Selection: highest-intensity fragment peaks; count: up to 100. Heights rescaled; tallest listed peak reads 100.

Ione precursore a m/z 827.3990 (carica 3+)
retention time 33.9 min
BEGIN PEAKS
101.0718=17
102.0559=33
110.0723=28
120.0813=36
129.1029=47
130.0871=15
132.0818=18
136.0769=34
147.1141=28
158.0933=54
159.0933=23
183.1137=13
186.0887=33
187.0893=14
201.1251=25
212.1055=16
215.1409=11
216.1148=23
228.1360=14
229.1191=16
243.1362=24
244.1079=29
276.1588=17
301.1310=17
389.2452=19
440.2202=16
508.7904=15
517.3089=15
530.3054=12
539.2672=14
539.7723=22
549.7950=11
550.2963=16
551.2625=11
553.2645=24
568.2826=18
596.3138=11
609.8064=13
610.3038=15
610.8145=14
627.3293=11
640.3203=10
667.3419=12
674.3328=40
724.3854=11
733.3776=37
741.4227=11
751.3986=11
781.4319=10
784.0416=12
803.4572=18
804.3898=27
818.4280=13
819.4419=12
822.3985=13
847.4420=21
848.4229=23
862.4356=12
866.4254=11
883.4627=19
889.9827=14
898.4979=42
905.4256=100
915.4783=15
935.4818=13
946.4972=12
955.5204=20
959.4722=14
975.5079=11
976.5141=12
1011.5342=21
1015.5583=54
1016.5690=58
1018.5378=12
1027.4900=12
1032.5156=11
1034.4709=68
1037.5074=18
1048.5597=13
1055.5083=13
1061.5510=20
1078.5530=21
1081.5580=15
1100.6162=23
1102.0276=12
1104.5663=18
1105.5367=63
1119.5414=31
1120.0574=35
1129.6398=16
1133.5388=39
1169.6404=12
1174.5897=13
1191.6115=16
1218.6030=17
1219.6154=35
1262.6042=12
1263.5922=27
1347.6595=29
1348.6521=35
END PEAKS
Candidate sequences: {"GWGAFREPGFLEVEGDTDQLEK": "secure"}
Precursor mass error: +3.9 ppm; Intensity explained: 38%; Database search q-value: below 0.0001; Protein: Dihydrolipoyl dehydrogenase (DEACI_0206, A0A8S0Y4F7); Species: Acididesulfobacillus acetoxydans; Measured neutral mass: 2479.175 Da; Order not shown by the fragments: G1-W2, A4-E7, P8-F10, G15-D16, T17-D18
Identified fragments: imm(Q) at 101.0718, imm(E) at 102.0559, imm(F) at 120.0813, y1-H2O at 129.1029, y1-NH3 at 130.0871, y1 at 147.1141, imm(W) at 159.0933, a2 at 216.1148, b2 at 244.1079, y2 at 276.1588, b3 at 301.1310, y3 at 389.2452, y4 at 517.3089, b10++ at 553.2645, b11++ at 609.8064, b11++ M+1 at 610.3038, b12++ at 674.3328, y6 at 733.3776, b7 at 804.3898, y8 at 905.4256, y9 at 1034.4709, b10 at 1105.5367, y10 at 1133.5388, b11 at 1218.6030, y11 at 1262.6042, b12 at 1347.6595, b12 M+1 at 1348.6521

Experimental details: The specimen is from Acididesulfobacillus acetoxydans. Sample details: strain: DSM 29876; material: cells; medium: anoxic basal medium with glycerol and yeast extract; time: mid-exponential phase; treatment: nitrate as electron acceptor (20 mM nitrate). Cleaved with trypsin. The fragmentation method was HCD, and the measurements were made on Orbitrap Exploris 480.